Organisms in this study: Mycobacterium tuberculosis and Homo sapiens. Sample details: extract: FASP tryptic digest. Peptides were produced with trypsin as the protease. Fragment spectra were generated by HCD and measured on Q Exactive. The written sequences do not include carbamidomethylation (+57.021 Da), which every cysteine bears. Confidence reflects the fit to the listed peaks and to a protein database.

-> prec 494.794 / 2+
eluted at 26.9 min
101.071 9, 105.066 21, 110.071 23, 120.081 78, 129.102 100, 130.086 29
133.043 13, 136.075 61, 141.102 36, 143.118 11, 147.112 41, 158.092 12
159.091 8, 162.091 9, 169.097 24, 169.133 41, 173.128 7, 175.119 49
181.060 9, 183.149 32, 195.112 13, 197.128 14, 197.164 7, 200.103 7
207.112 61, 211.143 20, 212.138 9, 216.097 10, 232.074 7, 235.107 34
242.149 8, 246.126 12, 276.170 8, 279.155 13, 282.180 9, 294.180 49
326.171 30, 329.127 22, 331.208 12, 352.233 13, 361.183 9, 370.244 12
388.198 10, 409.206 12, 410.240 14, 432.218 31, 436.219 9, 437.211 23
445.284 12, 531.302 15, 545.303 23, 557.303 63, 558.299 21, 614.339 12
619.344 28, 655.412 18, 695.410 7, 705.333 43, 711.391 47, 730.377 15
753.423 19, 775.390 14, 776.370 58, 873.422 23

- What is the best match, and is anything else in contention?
  KLQPLDFK [0.95]

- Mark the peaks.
  y1 147.11, y2 294.18, y3 409.21, y5 619.34, b3 370.24, b6 695.41, y1-H2O 129.10, y1-NH3 130.09, y2-H2O 276.17, y6-NH3 730.38, b3-H2O 352.23, b5-NH3++ 282.18, imm. Q 101.07, imm. F 120.08

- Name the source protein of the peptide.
  Antithrombin-III (SERPINC1, P01008, Homo sapiens), residues 201 to 208; number of other genes with the same peptide: 1.

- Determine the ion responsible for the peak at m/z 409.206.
  Identity of m/z 409.206: y3 - the last 3 residues (DFK), charge 1+.

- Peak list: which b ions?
  b3 and b6.